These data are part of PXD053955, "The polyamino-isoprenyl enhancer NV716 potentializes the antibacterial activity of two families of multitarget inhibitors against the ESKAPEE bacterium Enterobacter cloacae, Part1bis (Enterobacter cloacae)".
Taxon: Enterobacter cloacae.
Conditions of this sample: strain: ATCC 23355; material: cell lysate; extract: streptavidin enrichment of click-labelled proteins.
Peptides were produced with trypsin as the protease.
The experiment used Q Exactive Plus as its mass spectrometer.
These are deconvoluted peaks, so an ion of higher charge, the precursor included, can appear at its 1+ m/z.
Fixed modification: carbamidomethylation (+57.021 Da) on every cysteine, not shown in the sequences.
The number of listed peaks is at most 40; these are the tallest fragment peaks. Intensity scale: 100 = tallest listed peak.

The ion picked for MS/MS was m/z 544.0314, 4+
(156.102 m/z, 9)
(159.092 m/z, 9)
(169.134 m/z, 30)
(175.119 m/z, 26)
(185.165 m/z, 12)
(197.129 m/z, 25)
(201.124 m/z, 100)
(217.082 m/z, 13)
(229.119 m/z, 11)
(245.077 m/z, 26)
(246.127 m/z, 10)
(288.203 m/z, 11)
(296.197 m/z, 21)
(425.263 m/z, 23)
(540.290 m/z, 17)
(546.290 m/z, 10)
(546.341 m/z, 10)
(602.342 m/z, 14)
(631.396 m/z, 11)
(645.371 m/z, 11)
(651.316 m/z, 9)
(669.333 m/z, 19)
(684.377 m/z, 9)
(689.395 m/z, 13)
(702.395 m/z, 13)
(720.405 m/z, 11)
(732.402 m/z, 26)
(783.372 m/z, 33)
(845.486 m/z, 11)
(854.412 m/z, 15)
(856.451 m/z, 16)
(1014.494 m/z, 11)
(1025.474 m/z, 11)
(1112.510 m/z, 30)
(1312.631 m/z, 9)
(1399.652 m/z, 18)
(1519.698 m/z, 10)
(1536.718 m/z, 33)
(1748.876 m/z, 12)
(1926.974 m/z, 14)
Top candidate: DIPVVIHSSLSGNANEDHIR
ID confidence: firm
Mods: none
Monoisotopic mass: 2172.0923 Da
Precursor mass error: +1.9 ppm
Matched intensity: 71%
Backbone bonds with an ion: 13 of 19
Observed mass: 2172.096 Da
Annotation:
| m/z | ion |
|---|---|
| 201.12 | a2+ |
| 783.37 | y6+ |
| 1536.72 | y14+ |
| 1112.51 | y10+ |
| 169.13 | int. PV-CO |
| 175.12 | y1+ |
| 245.08 | int. ED |
| 197.13 | int. PV |
| 425.26 | y3+ |
| 296.20 | int. PVV |
| 669.33 | y5+ |
| 1399.65 | y13+ |
| 540.29 | y4+ |
| 854.41 | y7+ |
| 1926.97 | y18-H2O+ |
| 217.08 | int. ED-CO |
| 229.12 | b2+ |
| 288.20 | y2+ |
| 1025.47 | y9+ |
| 546.34 | int. PVVIH |
| 1519.70 | y14-NH3+ |
| 1312.63 | y12+ |
| 651.32 | y5-H2O+ |